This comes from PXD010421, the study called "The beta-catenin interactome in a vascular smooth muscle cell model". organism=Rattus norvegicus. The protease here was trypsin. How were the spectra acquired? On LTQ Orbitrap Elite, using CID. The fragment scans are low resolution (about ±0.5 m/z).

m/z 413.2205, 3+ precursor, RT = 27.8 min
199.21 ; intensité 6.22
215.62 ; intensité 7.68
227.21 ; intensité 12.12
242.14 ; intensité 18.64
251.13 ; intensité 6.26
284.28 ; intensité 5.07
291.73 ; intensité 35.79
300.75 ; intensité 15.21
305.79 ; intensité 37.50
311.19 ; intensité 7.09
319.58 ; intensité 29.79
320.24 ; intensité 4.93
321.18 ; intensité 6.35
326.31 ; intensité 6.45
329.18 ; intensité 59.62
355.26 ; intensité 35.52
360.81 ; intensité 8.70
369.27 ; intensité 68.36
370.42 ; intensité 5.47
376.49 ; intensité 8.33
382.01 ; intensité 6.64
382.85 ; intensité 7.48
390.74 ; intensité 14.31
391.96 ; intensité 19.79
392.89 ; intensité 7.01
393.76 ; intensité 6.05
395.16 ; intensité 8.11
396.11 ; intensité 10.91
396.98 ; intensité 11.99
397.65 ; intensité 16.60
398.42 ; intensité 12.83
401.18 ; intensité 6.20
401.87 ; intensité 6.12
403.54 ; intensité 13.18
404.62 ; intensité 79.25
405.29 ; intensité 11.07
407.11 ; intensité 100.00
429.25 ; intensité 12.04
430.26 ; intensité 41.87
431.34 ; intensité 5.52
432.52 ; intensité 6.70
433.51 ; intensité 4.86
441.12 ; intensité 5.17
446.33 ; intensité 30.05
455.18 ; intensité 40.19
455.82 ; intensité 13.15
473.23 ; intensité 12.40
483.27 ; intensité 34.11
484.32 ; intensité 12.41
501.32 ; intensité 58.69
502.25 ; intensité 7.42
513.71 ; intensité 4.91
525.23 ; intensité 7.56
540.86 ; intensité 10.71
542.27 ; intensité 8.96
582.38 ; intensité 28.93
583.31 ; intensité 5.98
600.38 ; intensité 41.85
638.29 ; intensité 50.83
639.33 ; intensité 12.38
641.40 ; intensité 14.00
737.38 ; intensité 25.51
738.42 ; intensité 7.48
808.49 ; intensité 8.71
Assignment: GC(cam)H(cam)LLVATPGR (unlikely); alternatively (cam)-GC(cam)HLLVATPGR (unlikely)
Measured neutral mass: 1236.640 Da
Marked peaks (first sequence): b7++ (404.62) | b6++ (369.27) | y3+ (329.18) | y5+ (501.32) | b5+ (638.29) | y4+ (430.26) | y6+ (600.38) | b8++ (455.18) | b8-H2O++ (446.33) | b5++ (319.58) | b6+ (737.38) | y5-H2O++ (242.14) | y6++ (300.75) | b5+ isotope (639.33) | b7+ or y8-H2O+ (808.49) | y4++ (215.62) | b4+ (525.23) | b6+ isotope (738.42) | y5+ isotope (502.25) | y5++ (251.13) | y4+ isotope (431.34)